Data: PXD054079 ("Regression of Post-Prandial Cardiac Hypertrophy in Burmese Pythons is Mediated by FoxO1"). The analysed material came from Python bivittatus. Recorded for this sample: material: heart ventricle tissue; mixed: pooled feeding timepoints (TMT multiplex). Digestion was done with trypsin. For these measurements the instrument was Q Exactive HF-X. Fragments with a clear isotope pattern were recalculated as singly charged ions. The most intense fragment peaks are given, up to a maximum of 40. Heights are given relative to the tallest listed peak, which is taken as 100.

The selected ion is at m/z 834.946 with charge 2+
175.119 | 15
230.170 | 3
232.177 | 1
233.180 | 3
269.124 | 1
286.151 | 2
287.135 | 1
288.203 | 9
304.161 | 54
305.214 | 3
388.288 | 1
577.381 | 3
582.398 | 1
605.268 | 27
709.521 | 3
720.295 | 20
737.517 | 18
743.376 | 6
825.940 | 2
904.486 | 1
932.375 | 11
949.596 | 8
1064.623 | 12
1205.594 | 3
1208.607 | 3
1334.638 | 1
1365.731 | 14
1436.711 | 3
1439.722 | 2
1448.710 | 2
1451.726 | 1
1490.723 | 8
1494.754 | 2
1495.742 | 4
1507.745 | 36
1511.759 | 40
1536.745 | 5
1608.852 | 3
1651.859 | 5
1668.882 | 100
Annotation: 175.119 = y1, 286.151 = y2-18, 287.135 = y2-17, 304.161 = y2, 305.214 = cleaved tag, 605.268 = y4, 709.521 = a1, 720.295 = y5, 737.517 = b1, 825.940 = p-18^2+, 932.375 = y7, 949.596 = b3, 1064.623 = b4, 1365.731 = b6, 1668.882 = p
Possible sequences: {"[+304.2071]-K[+304.2071]PDDWDER": "very strong"}
Modified residues: a TMTpro tag on the N-terminus and a TMTpro tag on K1
Calculated monoisotopic mass: 1667.8764 Da
Cleavages seen: 5 of 7
Protein: Calreticulin (CALR, A0A9F2WBT7)
Residues: 214-221
Taxon: Python bivittatus
Order not fixed by the main ion series: P2-D3, W5-D6